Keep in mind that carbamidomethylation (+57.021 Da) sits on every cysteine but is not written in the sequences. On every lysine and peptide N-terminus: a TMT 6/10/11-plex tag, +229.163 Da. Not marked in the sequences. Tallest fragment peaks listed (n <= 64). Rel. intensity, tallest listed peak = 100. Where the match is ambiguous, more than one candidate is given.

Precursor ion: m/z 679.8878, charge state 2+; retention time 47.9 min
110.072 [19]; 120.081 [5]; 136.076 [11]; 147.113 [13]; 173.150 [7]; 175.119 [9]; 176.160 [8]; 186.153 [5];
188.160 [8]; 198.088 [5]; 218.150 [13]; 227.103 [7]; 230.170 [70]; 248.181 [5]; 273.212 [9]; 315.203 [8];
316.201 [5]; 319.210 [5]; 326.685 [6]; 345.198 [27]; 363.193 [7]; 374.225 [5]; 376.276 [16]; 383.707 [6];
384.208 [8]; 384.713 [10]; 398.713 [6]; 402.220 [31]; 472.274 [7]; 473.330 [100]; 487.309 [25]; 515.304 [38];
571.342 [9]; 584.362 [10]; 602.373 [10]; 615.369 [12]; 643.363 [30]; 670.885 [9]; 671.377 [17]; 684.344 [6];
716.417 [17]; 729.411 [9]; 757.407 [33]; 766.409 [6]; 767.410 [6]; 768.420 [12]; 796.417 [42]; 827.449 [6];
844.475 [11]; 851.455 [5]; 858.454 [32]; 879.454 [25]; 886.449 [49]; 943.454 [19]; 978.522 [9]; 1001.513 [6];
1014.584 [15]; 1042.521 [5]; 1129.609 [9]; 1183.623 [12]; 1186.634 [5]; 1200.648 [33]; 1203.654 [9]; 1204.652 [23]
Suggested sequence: DGLQNEPK [high, 99%]
Molecular formula: C53[13C]8H101N13[15N]2O19; Precursor error: +0.2 ppm; Intensity explained: 58%; Bond coverage: 7 of 7; Observed mass: 1357.761 Da
Matched peaks: int. EP 227.103 | cleaved tag 230.170 | b1 345.198 | a2 374.225 | y1 376.276 | b2-H2O 384.208 | b2 402.220 | y2 473.330 | a3 487.309 | b3 515.304 | y3-H2O 584.362 | y3 602.373 | a4 615.369 | b4 643.363 | precursor-H2O^2 670.885 | precursor-NH3^2 671.377 | y4 716.417 | a5 729.411 | b5 757.407 | y5-NH3 827.449 | y5 844.475 | a6 858.454 | b6 886.449 | y7 1014.584

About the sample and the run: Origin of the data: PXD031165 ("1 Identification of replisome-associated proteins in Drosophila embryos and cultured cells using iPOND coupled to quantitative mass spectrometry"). Organism of origin: Drosophila melanogaster. Sample conditions: extract: iPOND streptavidin pull-down of EdU-labelled nascent chromatin; multiplexed conditions: EdU pulse and thymidine chase replicates. Cleavage enzyme: trypsin. The method of fragmentation was HCD.